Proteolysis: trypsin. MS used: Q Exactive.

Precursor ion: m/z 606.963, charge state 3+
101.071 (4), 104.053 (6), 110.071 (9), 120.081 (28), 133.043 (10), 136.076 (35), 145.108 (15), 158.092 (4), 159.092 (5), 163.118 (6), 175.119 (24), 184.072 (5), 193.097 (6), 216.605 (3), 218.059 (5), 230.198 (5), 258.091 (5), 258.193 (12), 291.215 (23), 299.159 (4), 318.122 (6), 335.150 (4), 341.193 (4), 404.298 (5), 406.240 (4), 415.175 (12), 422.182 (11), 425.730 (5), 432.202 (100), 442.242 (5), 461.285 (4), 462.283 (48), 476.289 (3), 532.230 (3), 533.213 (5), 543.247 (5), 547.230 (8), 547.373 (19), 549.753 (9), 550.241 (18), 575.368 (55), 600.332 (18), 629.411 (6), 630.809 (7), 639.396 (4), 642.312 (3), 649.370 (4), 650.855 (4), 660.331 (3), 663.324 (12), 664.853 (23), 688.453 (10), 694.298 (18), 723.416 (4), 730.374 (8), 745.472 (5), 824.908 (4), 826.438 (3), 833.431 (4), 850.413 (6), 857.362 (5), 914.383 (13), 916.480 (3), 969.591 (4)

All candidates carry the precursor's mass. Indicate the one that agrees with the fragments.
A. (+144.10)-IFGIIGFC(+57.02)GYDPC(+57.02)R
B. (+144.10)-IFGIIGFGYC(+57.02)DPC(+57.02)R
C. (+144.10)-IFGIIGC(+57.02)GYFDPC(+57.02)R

Option C. b and y ion matches: 10 for A, 10 for B and 13 for C.

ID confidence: 99%
Fragment assignments:
120.081	immonium F
133.043	immonium C(cam)
136.076	immonium Y
145.108	intact tag
158.092	y1-NH3
175.119	y1
216.605	y3^2
218.059	internal GC(+57.02)
230.198	a1
258.091	internal PC(+57.02)
258.193	b1
318.122	y2-NH3
335.150	y2
415.175	y3-NH3
432.202	y3
462.283	b3
547.230	y4
547.373	a4
575.368	b4
688.453	b5
694.298	y5
745.472	b6
857.362	y6
914.383	y7